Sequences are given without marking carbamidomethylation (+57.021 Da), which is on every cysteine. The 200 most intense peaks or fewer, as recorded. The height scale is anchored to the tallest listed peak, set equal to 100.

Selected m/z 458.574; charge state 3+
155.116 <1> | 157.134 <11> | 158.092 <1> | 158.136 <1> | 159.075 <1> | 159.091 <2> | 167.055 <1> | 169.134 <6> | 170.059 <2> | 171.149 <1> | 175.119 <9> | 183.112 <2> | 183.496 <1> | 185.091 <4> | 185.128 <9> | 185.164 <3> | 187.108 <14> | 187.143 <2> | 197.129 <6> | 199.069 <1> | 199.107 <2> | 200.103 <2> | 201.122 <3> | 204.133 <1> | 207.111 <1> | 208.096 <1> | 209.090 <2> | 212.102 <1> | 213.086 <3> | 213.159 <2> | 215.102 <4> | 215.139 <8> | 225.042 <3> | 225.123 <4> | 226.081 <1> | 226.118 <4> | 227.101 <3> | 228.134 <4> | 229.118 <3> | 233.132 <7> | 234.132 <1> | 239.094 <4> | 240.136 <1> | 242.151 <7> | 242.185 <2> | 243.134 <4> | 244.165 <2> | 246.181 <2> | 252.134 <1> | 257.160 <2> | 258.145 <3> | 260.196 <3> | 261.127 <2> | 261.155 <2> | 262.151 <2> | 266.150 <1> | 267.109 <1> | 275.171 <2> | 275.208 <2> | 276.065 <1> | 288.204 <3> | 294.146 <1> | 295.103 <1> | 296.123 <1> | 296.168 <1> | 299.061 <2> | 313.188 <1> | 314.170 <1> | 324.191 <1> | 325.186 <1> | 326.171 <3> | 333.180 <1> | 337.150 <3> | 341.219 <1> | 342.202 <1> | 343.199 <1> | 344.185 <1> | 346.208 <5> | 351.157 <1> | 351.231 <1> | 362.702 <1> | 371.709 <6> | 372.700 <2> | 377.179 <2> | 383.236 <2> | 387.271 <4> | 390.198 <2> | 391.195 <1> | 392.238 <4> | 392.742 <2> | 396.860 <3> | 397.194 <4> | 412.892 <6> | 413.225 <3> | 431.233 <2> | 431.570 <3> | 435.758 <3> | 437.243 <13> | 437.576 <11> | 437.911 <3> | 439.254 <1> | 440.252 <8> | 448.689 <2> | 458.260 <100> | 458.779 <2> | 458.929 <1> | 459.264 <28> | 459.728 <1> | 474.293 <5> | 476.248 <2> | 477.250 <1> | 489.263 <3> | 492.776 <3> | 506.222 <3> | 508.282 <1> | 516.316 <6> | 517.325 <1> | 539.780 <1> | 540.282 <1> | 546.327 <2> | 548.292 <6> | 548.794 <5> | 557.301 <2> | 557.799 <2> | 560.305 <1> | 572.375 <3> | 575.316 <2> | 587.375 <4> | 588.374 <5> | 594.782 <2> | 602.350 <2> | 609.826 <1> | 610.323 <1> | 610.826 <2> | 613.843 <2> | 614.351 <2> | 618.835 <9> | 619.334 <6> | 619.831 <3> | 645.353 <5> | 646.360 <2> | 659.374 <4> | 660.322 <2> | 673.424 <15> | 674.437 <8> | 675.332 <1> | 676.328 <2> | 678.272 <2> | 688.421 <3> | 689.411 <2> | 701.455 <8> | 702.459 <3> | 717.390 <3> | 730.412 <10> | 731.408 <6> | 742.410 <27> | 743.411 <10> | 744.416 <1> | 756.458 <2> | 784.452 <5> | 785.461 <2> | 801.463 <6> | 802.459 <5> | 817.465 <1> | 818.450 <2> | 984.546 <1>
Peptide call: M(ox)LENKPEEVIR
P(correct): 99%
Also possible: -
Mods: oxidation on M1; Bond coverage: 10 of 10; Source protein: Large ribosomal subunit protein uL13 (rplM, O67722); Peptide ends: one end was not made by the enzyme; Order taken from the database: none
Identified fragments: 158.092 y1-NH3 | 175.119 y1 | 197.129 b2-CH4SO | 233.132 a2 | 261.127 b2 | 288.204 y2 | 324.191 internal-EVI-H2O | 326.171 b3-CH4SO | 342.202 internal-EVI | 362.702 y6-H2O^2 | 371.709 y6^2 | 387.271 y3 | 435.758 y7^2 | 437.243 parent-CH4SO^3 | 437.576 parent-CH4SO^3 iso1 | 437.911 parent-CH4SO^3 iso2 | 492.776 y8^2 | 516.316 y4 | 548.292 y9-H2O^2 | 548.794 y9-H2O^2 iso1 | 557.301 y9^2 | 557.799 y9^2 iso1 | 613.843 y10^2 | 645.353 y5 | 646.360 y5 iso1 | 742.410 y6 | 743.411 y6 iso1 | 744.416 y6 iso2 | 984.546 y8

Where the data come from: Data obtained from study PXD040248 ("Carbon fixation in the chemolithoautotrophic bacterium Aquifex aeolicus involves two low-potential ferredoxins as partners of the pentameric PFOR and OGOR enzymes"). The sample derives from Aquifex aeolicus. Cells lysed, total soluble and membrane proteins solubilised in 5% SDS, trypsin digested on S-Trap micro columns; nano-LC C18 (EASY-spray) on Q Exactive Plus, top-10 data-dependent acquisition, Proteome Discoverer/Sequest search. Recorded for this sample: strain: VF5; material: cells; medium: SME mineral medium with thiosulfate under H2/CO2; time: late exponential phase; extract: total protein extract (5% SDS), S-Trap digestion. The proteins had been digested by trypsin. How were the ions fragmented? By HCD.